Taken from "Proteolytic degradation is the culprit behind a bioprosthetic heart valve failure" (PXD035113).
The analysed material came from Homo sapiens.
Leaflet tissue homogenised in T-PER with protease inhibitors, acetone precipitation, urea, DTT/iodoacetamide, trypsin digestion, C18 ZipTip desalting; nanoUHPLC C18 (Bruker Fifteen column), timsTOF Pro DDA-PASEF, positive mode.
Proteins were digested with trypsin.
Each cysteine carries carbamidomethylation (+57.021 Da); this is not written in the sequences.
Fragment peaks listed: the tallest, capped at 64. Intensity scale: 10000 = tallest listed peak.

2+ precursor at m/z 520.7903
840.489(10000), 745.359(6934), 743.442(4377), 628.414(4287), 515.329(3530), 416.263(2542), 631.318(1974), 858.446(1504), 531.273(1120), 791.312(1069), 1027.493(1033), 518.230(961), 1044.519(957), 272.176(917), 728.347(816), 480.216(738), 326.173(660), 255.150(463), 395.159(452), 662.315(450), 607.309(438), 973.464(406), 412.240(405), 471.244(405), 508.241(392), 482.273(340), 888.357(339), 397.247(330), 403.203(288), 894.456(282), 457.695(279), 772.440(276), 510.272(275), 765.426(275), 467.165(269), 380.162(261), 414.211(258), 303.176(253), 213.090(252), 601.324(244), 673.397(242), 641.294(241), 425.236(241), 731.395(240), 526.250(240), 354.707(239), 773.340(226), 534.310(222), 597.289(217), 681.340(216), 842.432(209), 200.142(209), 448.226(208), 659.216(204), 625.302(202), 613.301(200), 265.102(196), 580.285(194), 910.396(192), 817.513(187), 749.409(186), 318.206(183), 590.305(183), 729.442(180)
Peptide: EAPDLVLQR [confident, 99%]
PTMs: none | Chemical formula: C45H77N13O15 | Theoretical neutral mass: 1039.5662 Da | Precursor error: -0.2 ppm | Intensity explained: 50% | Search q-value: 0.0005 | Neutral mass: 1039.566 Da | Stretches of unproven order: E1-A2, Q8-R9
Fragment annotation:
303.176  y2
416.263  y3
515.329  y4
628.414  y5
743.442  y6
840.489  y7
526.250  b5
412.240  y7-NH3 2+
395.159  b4-H2O
508.241  b5-H2O
607.309  b6-H2O
326.173  int(PDL)
425.236  int(PDLV)